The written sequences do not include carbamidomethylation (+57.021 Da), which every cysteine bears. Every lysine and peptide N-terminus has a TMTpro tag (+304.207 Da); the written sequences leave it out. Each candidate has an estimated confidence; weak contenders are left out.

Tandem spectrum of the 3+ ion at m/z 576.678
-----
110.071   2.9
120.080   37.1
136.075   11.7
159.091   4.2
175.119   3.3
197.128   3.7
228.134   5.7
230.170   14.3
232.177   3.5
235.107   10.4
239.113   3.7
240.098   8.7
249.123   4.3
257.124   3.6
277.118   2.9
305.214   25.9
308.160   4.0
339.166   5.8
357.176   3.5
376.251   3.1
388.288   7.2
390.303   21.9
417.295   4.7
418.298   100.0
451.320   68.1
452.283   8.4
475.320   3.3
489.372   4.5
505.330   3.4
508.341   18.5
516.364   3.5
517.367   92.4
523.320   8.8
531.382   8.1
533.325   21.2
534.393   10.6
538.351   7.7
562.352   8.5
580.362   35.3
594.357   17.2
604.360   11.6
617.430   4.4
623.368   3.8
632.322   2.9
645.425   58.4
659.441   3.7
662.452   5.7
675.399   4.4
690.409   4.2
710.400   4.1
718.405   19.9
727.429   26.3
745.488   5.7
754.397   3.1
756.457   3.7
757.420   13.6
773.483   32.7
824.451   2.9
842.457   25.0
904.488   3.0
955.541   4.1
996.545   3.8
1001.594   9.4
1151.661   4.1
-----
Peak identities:
451.320  y1
580.362  y2
727.429  y3
842.457  y4
955.541  y5
418.298  b1
517.367  b2
645.425  b3
773.483  b4
1001.594  b6
562.352  y2-H2O
710.400  y3-NH3
824.451  y4-H2O
756.457  b4-NH3
390.303  a1
489.372  a2
617.430  a3
745.488  a4
228.134  int(VQ)
249.123  int(FE-CO)
257.124  int(QQ)
277.118  int(FE)
357.176  int(QLD)
120.080  Imm-F
305.214  cleaved tag
Peptide call: IVQQLDFEK
Confidence: 99%
Modified residues: only the fixed ones; Calculated mass: 1727.0115 Da; Matched intensity: 67%; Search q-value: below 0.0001; Protein: FAT atypical cadherin 1 (Fat1, A0A1L1SQU7); Protein positions: 986-994; Species: Mus musculus; Neutral mass: 1727.012 Da; Residues the ladder does not order: none

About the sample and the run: Species of origin: Mus musculus. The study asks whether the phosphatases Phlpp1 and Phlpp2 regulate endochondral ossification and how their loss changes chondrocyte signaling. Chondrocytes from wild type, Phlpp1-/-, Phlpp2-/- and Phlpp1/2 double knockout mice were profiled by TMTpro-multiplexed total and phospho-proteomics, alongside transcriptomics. Sample conditions: material: chondrocytes; extract: total protein (unenriched); fraction: 09. Enzyme: trypsin. What were the spectra measured on? Orbitrap Fusion Lumos.